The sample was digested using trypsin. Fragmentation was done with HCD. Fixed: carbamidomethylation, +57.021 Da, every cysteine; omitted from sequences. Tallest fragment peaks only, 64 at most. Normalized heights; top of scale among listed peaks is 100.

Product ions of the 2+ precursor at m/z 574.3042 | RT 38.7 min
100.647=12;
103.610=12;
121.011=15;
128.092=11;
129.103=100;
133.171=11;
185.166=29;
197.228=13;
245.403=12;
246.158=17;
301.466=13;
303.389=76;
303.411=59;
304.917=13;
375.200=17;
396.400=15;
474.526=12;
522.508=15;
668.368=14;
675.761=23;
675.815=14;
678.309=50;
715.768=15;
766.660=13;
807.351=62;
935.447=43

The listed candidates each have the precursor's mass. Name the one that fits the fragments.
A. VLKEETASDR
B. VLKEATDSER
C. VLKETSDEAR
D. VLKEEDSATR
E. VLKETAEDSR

The answer is VLKETSDEAR, option C. Matched ions (b and y): 3 for A, 3 for B, 5 for C, 3 for D and 3 for E.

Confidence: 99%
Peak labels: 807.351 = y7; 678.309 = y6; 935.447 = y8; 185.166 = a2; 375.200 = y3; 246.158 = y2